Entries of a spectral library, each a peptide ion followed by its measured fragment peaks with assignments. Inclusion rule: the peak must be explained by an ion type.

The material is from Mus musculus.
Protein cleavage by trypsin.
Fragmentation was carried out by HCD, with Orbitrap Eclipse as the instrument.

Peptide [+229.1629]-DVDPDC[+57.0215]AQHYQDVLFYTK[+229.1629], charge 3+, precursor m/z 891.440
110.071/61% "Imm-H"
120.081/9% "Imm-F"
133.043/8% "Imm-C(cam)"
136.076/16% "Imm-Y"
230.170/100% "tag ion"
301.129/7% "HY internal"
345.197/19% "b1"
376.275/36% "y1"
444.265/8% "b2"
477.323/16% "y2"
559.292/69% "b3"
640.386/15% "y3"
771.371/22% "b5"
787.454/15% "y4"
900.537/7% "y5"
931.400/10% "b6"
1002.438/10% "b7"
1130.495/21% "b8"
Confidence: high, 99%

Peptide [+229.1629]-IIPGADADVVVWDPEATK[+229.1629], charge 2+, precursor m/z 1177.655
155.082/3% "PG internal"
226.119/4% "PGA internal"
227.103/4% "PE internal"
230.170/100% "tag ion"
298.140/3% "PEA internal"
302.099/4% "DAD internal"
315.260/52% "a1"
341.146/15% "PGAD internal"
343.255/91% "b1"
376.276/18% "y1"
412.183/8% "PGADA internal"
428.344/11% "a2"
456.339/44% "b2"
477.324/13% "y2"
527.210/25% "PGADAD internal"
548.361/17% "y3"
610.413/3% "b4"
677.404/3% "y4"
756.446/4% "y5-H2O"
774.457/57% "y5"
796.478/6% "b6"
889.484/5% "y6"
982.541/15% "b8"
1075.563/4% "y7"
1081.610/5% "b9"
1180.679/3% "b10"
1181.682/4% "b10 iso1"
Confidence: high, 99%

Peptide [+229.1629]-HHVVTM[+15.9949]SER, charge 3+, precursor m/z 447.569
110.071/89% "Imm-H"
158.092/10% "y1-NH3"
175.119/23% "y1"
230.170/100% "tag ion"
252.647/20% "b2^2+"
302.181/5% "b3^2+"
339.234/17% "a1"
367.229/75% "b1"
474.230/7% "y4-CH4SO"
476.293/13% "a2"
504.287/36% "b2"
575.277/23% "y5-CH4SO"
674.345/21% "y6-CH4SO"
773.414/7% "y7-CH4SO"
Confidence: fairly high, 95%